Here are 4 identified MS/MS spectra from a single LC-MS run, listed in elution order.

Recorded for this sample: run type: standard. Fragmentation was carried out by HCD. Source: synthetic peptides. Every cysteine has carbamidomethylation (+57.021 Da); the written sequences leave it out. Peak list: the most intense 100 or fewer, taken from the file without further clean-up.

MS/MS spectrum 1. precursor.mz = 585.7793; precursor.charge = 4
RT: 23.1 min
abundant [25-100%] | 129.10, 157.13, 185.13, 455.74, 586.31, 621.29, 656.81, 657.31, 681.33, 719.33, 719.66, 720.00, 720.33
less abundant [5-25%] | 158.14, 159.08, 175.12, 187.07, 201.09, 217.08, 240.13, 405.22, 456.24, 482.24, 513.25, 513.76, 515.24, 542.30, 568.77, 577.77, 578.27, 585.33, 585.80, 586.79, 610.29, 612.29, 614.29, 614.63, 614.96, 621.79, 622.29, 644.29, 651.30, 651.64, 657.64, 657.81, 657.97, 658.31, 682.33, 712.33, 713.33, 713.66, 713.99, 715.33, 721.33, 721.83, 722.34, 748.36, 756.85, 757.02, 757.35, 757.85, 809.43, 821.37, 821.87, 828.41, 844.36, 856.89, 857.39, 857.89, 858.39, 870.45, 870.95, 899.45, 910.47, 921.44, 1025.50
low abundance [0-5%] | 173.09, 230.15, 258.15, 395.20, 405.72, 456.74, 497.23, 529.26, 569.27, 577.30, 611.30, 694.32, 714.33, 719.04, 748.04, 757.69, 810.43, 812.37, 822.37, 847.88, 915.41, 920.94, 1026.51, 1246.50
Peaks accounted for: a2 157.13; a2 isotope 158.14; internal AS 159.08; internal AE-CO 173.09; y1 175.12; b2 185.13; internal GE 187.07; internal AE 201.09; internal SE 217.08; internal TK 230.15; internal EK-H2O 240.13; internal EK 258.15; y3 395.20; y7++ 405.22; y7++ isotope 405.72; y8++ 455.74; y8++ isotope 456.24; y8++ 2nd isotope 456.74; y4 482.24; y9++ 513.25; y9++ isotope 513.76; y10-H2O++ 568.77; y10-H2O++ isotope 569.27; y10++ 577.77; y10++ isotope 578.27; y5 610.29; y11-H2O++ 612.29; y17+++ 614.29; y17+++ isotope 614.63; y17+++ 2nd isotope 614.96; y11++ 621.29; y11++ isotope 621.79; y11++ 2nd isotope 622.29; y12++ 656.81; y12++ isotope 657.31; y12++ 2nd isotope 657.81; y12++ 3rd isotope 658.31; y6 681.33; y6 isotope 682.33; y13-H2O++ 712.33; y20+++ 719.33; y20+++ isotope 719.66; y20+++ 2nd isotope 720.00; y20+++ 3rd isotope 720.33; y14++ 756.85; y21+++ 757.02; y14++ isotope 757.35; y14++ 2nd isotope 757.85; y7 809.43; y7 isotope 810.43; y15-H2O++ 812.37; y15++ 821.37; y15++ isotope 821.87; y15++ 2nd isotope 822.37; b8 828.41; y16-H2O++ 847.88; y16++ 856.89; y16++ isotope 857.39; y16++ 2nd isotope 857.89; y16++ 3rd isotope 858.39; b9 899.45; y8 910.47; y17++ 920.94; y17++ isotope 921.44; y9 1025.50; y9 isotope 1026.51
First choice: ALGEEKAEAEASEDTKAQSYGR (secure, 99%)

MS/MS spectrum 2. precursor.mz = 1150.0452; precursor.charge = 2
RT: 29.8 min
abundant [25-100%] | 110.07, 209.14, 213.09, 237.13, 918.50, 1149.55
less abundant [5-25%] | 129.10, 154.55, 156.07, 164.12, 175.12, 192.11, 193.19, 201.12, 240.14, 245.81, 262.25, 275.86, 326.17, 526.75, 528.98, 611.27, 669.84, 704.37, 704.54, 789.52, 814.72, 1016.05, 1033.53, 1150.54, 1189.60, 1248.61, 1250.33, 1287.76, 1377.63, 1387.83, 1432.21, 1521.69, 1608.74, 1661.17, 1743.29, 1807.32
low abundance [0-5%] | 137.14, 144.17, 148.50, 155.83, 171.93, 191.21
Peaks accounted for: H immonium 110.07; y1 175.12; internal IS 201.12; a2 209.14; internal PD 213.09; b2 237.13; internal PDL 326.17; y6 704.37; y8 918.50; y9 1033.53; y12 1248.61; y16 1608.74
First choice: HVPDLESGSESGADTISVNQTR (probable, 90%)

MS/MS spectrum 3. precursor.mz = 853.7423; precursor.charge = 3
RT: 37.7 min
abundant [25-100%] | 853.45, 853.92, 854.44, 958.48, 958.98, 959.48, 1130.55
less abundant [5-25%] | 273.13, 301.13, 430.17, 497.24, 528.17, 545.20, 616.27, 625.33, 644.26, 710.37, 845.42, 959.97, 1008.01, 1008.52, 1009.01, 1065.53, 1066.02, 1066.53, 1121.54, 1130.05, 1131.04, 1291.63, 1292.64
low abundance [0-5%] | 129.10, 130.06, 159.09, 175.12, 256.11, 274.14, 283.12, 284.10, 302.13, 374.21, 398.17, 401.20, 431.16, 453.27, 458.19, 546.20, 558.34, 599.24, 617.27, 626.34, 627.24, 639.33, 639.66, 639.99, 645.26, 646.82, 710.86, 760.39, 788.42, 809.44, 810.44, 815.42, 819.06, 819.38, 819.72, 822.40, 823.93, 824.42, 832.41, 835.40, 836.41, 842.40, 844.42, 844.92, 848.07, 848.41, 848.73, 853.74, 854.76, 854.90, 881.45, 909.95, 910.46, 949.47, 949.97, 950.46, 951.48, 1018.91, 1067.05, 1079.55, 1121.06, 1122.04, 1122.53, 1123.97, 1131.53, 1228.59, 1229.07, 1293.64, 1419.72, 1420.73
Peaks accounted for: W immonium 159.09; y1 175.12; a2 273.13; a2 isotope 274.14; b2-H2O 283.12; b2-NH3 284.10; b2 301.13; internal TEA 302.13; y3 374.21; internal PGDQ 398.17; b3 430.17; internal PGDQV 497.24; b4-NH3 528.17; b4 545.20; b4 isotope 546.20; y5 558.34; a5 616.27; a5 isotope 617.27; internal PGDQVK 625.33; internal PGDQVK isotope 626.34; b5-NH3 627.24; b5 644.26; b5 isotope 645.26; y12++ 710.37; y7 788.42; y14-NH3++ 815.42; y14++ 823.93; prec-NH3+++ 848.07; prec-NH3+++ isotope 848.41; prec+++ 853.74; y15++ 881.45; y16++ 909.95; y16++ isotope 910.46; y17-H2O++ 949.47; y17-NH3++ 949.97; y17-NH3++ isotope 950.46; y17++ 958.48; y17++ isotope 958.98; y17++ 2nd isotope 959.48; y17++ 3rd isotope 959.97; y18++ 1008.01; y18++ isotope 1008.52; y18++ 2nd isotope 1009.01; y19++ 1065.53; y19++ isotope 1066.02; y19++ 2nd isotope 1066.53; y9 1079.55; y20-H2O++ 1121.06; y20-NH3++ 1121.54; y20-NH3++ isotope 1122.04; y20-NH3++ 2nd isotope 1122.53; y20++ 1130.05; y20++ isotope 1130.55; y20++ 2nd isotope 1131.04; y11 1291.63; y11 isotope 1292.64; y11 2nd isotope 1293.64; y12 1419.72; y12 isotope 1420.73
First choice: NWEDVPGDQVKPDQYTEALAQR (secure, 99%)

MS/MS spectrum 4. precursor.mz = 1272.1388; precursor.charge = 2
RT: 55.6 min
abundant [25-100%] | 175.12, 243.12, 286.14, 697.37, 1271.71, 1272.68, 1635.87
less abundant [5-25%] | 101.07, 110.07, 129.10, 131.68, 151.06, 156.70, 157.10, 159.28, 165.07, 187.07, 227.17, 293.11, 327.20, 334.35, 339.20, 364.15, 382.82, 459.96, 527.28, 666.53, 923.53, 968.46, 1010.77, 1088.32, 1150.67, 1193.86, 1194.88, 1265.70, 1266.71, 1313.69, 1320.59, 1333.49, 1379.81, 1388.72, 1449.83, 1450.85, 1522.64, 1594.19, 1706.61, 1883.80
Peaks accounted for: H immonium 110.07; a2 129.10; b2 157.10; y1 175.12; b3 286.14; internal YEA 364.15; y6 697.37; y8 923.53; y10 1150.67; y11 1265.70; y11 isotope 1266.71; y13 1449.83; y14 1635.87
First choice: VGEVYEACWALDNILIINSAHR (probable, 90%)